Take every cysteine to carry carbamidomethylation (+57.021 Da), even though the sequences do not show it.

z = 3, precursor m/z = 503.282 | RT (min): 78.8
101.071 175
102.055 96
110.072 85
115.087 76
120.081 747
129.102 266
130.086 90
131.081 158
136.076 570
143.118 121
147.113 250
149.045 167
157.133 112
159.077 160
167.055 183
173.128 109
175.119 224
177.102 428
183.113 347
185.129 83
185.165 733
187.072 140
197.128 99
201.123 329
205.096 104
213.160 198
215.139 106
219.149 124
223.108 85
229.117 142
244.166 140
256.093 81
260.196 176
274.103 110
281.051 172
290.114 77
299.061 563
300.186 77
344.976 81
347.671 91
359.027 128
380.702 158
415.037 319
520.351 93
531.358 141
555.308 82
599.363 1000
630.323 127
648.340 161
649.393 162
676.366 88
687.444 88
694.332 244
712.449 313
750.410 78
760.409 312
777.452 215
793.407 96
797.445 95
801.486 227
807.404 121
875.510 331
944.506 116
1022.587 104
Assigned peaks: 175.119 y1 +R, 599.363 y5, 300.186 y5(2+), 712.449 y6 +L, 875.510 y7 +Y, 1022.587 y8 +F, 555.308 y9(2+) +S, 648.340 y11(2+) +DA, 213.160 b2 +VL, 185.165 a2, 256.093 internal DAS-H2O, 274.103 internal DAS, 101.071 Q immonium, 120.081 F immonium, 136.076 Y immonium
Assignment: VLDASFYLPAQKR - secure, 99%
Modifications: none; Calculated monoisotopic mass: 1506.8195 Da; Neutral mass: 1506.824 Da; Order taken from the database: V1-L2, D3-A4, P9-K12

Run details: The proteins underwent trypsin digestion. Instrument: Orbitrap Exploris 480 (fragmentation by HCD).